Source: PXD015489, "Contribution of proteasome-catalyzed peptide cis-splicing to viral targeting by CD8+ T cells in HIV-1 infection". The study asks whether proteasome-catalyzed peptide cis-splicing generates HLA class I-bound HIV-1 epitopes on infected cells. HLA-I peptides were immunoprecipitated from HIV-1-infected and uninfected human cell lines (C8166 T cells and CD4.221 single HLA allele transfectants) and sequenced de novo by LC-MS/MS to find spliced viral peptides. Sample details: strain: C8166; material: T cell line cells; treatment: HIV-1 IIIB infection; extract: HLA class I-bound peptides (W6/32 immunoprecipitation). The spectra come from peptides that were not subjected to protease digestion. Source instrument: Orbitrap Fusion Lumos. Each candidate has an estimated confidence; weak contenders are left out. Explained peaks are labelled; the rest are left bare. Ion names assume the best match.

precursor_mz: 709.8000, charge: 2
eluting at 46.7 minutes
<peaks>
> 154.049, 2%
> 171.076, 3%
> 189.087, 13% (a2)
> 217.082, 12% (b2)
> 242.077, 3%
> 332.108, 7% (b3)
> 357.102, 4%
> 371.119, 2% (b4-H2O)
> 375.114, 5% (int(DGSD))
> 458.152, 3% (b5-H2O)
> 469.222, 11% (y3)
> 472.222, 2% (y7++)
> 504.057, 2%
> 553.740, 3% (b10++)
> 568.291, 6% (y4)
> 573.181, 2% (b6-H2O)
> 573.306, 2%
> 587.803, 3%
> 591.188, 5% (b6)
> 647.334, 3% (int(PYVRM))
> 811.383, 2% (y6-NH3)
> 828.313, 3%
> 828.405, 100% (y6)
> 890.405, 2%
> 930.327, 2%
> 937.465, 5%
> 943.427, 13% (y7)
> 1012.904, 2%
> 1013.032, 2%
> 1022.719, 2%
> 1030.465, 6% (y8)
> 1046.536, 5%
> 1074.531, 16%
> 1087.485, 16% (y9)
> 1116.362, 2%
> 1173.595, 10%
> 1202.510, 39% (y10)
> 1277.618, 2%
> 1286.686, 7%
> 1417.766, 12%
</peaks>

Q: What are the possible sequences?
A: {"SEDGSDPYVRMY": 0.99}